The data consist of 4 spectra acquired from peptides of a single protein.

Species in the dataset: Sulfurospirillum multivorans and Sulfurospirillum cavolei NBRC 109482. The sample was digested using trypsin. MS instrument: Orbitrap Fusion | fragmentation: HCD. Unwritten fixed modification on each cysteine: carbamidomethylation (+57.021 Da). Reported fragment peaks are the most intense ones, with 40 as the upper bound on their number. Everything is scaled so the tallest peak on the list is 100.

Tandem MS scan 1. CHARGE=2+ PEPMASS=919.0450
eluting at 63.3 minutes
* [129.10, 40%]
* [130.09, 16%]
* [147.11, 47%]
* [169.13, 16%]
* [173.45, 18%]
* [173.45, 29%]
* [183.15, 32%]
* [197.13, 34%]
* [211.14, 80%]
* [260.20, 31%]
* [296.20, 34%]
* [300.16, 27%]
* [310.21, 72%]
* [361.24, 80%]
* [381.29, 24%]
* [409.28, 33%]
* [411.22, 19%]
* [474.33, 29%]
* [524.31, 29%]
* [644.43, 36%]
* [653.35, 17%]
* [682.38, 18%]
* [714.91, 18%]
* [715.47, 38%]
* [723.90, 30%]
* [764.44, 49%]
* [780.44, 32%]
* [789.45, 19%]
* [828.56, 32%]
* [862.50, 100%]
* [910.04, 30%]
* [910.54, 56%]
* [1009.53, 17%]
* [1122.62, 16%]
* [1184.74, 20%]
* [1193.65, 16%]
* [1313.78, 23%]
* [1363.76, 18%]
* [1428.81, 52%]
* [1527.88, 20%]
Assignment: LPVVDENNKLAGLITIK
Match probability: 0.99
Competing matches: none in contention
Peak labels:
129.10 → y1-18
130.09 → y1-17
147.11 → y1
169.13 → internal PV-28
183.15 → a2
197.13 → internal PV
211.14 → b2
260.20 → y2
296.20 → internal PVV
310.21 → b3
361.24 → y3
381.29 → a4
409.28 → b4
411.22 → internal PVVD
474.33 → y4
524.31 → b5
644.43 → y6
653.35 → b6
682.38 → b13^2
714.91 → y13^2
715.47 → y7
764.44 → y14^2
780.44 → b15-18^2
789.45 → b15^2
828.56 → y8
862.50 → y16^2
910.04 → prec-18^2
910.54 → prec-17^2
1009.53 → b9
1122.62 → b10
1184.74 → y11
1193.65 → b11
1313.78 → y12
1363.76 → b13
1428.81 → y13
1527.88 → y14

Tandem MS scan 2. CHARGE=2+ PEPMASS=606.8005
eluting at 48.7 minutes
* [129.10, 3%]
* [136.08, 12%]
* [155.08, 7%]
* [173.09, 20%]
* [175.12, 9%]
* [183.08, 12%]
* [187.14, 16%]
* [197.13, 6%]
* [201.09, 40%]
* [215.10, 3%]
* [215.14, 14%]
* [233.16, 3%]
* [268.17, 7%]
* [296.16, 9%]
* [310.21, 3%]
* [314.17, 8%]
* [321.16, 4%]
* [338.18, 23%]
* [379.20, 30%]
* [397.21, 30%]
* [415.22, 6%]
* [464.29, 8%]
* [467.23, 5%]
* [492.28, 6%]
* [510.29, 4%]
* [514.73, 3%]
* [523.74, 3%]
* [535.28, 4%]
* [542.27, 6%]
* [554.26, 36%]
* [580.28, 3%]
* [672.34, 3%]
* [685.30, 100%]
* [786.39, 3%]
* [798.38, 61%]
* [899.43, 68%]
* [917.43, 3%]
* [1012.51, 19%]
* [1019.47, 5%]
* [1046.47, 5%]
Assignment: EALTIMSEYR
Match probability: 0.99
Competing matches: none in contention
Peak labels:
136.08 → immonium Y
173.09 → a2
175.12 → y1
183.08 → b2-18
187.14 → internal LT-28
197.13 → internal LT-18
201.09 → b2
215.14 → internal LT
296.16 → b3-18
314.17 → b3
321.16 → y2-17
338.18 → y2
397.21 → b4-18
415.22 → b4
467.23 → y3
510.29 → b5-18
554.26 → y4
685.30 → y5
798.38 → y6
899.43 → y7
1012.51 → y8

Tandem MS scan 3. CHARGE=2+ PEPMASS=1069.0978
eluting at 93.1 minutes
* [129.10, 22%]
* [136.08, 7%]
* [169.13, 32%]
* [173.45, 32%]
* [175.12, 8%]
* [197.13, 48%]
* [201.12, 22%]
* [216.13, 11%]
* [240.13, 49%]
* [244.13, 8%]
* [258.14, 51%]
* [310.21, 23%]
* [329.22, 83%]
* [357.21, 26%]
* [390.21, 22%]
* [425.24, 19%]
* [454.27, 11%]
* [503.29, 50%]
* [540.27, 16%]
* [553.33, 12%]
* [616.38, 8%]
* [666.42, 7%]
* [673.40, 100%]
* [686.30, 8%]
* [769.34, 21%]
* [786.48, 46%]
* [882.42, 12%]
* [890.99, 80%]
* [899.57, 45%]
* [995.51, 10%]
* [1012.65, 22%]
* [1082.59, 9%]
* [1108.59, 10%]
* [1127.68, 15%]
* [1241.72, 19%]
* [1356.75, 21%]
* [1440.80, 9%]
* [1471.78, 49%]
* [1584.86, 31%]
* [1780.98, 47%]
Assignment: ISGVPVIDDNDILIGILTNR
Match probability: 0.99
Competing matches: none in contention
Peak labels:
169.13 → internal VP-28
175.12 → y1
197.13 → internal VP
201.12 → b2
240.13 → b3-18
244.13 → internal SGV
258.14 → b3
310.21 → internal PVI
329.22 → a4
357.21 → b4
390.21 → y3
425.24 → internal PVID
454.27 → b5
503.29 → y4
540.27 → internal PVIDD
553.33 → b6
616.38 → y5
666.42 → b7
673.40 → y6
786.48 → y7
890.99 → y16^2
899.57 → y8
1012.65 → y9
1127.68 → y10
1241.72 → y11
1356.75 → y12
1471.78 → y13
1584.86 → y14
1780.98 → y16

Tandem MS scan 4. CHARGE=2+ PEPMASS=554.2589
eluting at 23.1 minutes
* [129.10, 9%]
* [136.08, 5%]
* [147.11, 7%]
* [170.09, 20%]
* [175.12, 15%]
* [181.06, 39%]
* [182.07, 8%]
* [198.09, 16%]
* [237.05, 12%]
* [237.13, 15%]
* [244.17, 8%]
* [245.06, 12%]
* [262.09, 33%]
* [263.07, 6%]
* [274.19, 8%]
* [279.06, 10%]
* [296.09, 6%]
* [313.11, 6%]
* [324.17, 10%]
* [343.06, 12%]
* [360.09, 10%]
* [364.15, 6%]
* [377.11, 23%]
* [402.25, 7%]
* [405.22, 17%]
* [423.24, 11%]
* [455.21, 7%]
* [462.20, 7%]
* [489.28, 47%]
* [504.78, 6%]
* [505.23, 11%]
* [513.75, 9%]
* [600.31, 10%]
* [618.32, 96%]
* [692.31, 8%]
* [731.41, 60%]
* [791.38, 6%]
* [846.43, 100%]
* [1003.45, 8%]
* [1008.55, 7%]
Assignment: NM[+15.9949]DIESQVR
Match probability: 0.99
Competing matches: none in contention
Peak labels:
175.12 → y1
198.09 → b2-64
245.06 → b2-17
262.09 → b2
263.07 → internal M[+15.9949]D
274.19 → y2
313.11 → b3-64
360.09 → b3-17
377.11 → b3
402.25 → y3
489.28 → y4
600.31 → y5-18
618.32 → y5
731.41 → y6
846.43 → y7

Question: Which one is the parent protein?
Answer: Inosine-5'-monophosphate dehydrogenase (guaB, A0AA86DYY9, Sulfurospirillum multivorans).

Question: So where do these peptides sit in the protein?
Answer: NMDIESQVR (72-80), EALTIMSEYR (107-116), ISGVPVIDDNDILIGILTNR (117-136), LPVVDENNKLAGLITIK (181-197).

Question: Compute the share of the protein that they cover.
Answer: Of 482 residues, they cover 56 (12%).